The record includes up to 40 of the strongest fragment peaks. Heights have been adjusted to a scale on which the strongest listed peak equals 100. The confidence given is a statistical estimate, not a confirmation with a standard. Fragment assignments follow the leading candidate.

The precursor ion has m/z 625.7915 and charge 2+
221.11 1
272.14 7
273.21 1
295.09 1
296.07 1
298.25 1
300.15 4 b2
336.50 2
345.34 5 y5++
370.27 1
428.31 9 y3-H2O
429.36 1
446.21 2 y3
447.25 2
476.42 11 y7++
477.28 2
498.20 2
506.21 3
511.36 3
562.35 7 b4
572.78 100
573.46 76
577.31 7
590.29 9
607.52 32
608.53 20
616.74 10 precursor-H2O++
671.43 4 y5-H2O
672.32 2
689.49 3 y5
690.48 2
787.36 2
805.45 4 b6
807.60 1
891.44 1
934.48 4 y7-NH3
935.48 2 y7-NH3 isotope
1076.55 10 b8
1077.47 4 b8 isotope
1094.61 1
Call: (+57.02)-LEFDQDRDR - 60%; alternatively LE(+57.02)FDQDRDR - 10%

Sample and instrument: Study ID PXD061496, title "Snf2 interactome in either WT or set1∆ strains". Organism: Saccharomyces cerevisiae. Sample details: material: Snf2-GFP affinity purification; extract: GFP nanobody pull-down, in-gel trypsin digest. Digested with trypsin. The mass spectrometer used for acquisition was Orbitrap Fusion. Fragment m/z values are accurate only to about 0.5.